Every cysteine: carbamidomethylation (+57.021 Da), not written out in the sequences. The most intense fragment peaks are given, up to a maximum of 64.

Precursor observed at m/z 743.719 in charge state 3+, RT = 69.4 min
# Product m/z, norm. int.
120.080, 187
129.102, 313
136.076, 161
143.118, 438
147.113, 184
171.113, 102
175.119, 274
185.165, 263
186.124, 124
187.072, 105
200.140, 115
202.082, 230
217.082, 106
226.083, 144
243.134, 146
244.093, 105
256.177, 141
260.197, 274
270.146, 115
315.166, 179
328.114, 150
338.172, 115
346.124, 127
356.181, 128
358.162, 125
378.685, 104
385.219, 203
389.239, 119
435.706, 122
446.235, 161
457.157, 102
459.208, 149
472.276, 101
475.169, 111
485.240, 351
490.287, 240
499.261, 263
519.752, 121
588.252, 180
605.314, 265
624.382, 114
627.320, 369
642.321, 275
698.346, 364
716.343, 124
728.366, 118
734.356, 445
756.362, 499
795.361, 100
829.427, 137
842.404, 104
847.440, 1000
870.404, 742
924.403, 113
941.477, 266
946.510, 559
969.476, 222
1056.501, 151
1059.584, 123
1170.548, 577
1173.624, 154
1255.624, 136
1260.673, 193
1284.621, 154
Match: RVENQENVSNLVIEDTELK, probability 0.99
Mods: none; Molecular formula: C93H157N27O36; Backbone bonds with an ion: 17 of 18; Protein: Adenylyl cyclase-associated protein 1 (CAP1, Q01518); Protein positions: 330-348; Species: Homo sapiens
Peak labels:
b2-NH3++: 120.080
y1-H2O: 129.102
y1: 147.113
internal-SN: 202.082
internal-DT: 217.082
internal-EN-H2O: 226.083
internal-IE: 243.134
internal-EN: 244.093
b2: 256.177
y2: 260.197
internal-SNL: 315.166
internal-EDT-H2O: 328.114
internal-EDT: 346.124
internal-IED: 358.162
b6++: 378.685
b3: 385.219
y3: 389.239
b7++: 435.706
internal-IEDT: 459.208
y4-H2O: 472.276
internal-EDTE: 475.169
b8++: 485.240
y4: 490.287
b4: 499.261
b9-H2O++: 519.752
y5: 605.314
b5: 627.320
b11++: 642.321
y6-H2O: 716.343
a6: 728.366
y6: 734.356
b6: 756.362
y7-H2O: 829.427
y7: 847.440
b7: 870.404
a8: 941.477
y8: 946.510
b8: 969.476
b9: 1056.501
y9: 1059.584
b10: 1170.548
y10: 1173.624
y11: 1260.673

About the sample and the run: Sample: Homo sapiens. Conditions of this sample: clinical group: histologically normal; time: adult; material: gallbladder; extract: basic reversed-phase peptide fractionation; method: basic reversed-phase fractionation, LTQ Orbitrap Elite; fraction: 21. Fragmented by HCD.